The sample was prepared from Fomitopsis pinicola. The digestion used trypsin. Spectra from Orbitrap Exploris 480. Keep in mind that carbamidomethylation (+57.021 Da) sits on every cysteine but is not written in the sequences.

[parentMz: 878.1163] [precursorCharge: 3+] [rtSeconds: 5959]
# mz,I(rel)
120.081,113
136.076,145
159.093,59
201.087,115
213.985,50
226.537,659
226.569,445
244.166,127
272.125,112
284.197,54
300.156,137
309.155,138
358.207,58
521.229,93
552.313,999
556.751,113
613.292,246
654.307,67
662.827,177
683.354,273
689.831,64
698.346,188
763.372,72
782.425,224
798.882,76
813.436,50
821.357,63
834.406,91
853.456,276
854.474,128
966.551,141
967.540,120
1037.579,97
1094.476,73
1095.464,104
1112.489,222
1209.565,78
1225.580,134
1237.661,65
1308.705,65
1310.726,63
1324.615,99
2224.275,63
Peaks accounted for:
244.17	y2 +PK
358.21	y3 +N
552.31	y5 +PP
683.35	y6 +M
782.43	y7 +V
853.46	y8 +A
966.55	y9 +L
1037.58	y10 +A
1237.66	y12 +EA
1308.71	y13 +A
1112.49	b10
1225.58	b11 +L
1094.48	b10-H2O
1095.46	b10-NH3
201.09	int AE
272.13	int AEA
284.20	int ALV
300.16	int VAE
309.16	int PPN
136.08	immonium Y
Top candidate: QYGYEDTLAALVAEAALAVMPPNPK
Match confidence: 0.99
Theoretical neutral mass: 2631.3254 Da | Intensity explained: 53% | Bonds covered: 12 of 24 | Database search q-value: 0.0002 | Measured neutral mass: 2631.327 Da